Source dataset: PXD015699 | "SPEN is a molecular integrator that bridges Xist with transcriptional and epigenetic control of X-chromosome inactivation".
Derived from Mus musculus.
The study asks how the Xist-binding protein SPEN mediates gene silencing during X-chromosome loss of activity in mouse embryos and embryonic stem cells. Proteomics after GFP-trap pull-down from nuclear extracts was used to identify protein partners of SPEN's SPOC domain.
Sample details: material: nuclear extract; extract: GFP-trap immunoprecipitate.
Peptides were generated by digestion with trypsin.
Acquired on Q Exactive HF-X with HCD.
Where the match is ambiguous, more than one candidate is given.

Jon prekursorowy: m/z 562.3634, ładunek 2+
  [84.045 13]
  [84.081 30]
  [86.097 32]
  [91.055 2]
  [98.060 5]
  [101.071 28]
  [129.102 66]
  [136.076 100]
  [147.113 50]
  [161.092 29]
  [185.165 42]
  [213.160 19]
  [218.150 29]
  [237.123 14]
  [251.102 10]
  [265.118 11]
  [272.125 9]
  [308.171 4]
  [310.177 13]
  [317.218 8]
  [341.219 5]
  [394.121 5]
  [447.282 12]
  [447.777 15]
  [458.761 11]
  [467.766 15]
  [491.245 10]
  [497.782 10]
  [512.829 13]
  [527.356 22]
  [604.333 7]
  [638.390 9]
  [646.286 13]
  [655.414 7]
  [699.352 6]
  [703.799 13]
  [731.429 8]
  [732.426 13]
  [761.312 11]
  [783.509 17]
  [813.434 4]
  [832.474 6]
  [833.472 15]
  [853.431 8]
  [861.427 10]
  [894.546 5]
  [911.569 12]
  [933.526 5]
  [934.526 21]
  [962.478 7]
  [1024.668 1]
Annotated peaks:
mz,ion
84.045,immonium Q-NH3
84.081,immonium K-NH3
86.097,immonium L/I
101.071,immonium Q
129.102,y1-H2O
147.113,y1
185.165,a2
213.160,b2
218.150,y2
317.218,y3
341.219,b3
447.777,y8-NH3(2+)
512.829,y9(2+)
527.356,y5
638.390,y6-NH3
655.414,y6
783.509,y7
894.546,y8-NH3
911.569,y8
Best candidate: VLQKQPLVAK - 99%
Mods: none; Chemical formula: C52H94N14O13; Bonds covered: 8 of 9; Organism: Mus musculus; Measured neutral mass: 1122.712 Da; Order not shown by the fragments: P6-L7